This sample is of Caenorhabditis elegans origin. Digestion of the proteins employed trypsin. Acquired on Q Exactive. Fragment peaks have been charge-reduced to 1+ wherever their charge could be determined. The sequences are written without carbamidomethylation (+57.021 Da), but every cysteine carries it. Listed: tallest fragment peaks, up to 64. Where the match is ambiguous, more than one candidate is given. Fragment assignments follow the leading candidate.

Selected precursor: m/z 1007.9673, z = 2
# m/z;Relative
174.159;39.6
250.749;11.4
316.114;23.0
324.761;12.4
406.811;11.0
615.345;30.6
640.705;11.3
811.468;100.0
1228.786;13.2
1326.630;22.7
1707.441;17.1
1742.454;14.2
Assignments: 615.345 = y5 | 811.468 = y7 | 1326.630 = y12 | 316.114 = b3
Possible identities:
  GEELMEDDAVDPVPEITR, probability 0.60
Precursor neutral mass: 2013.920 Da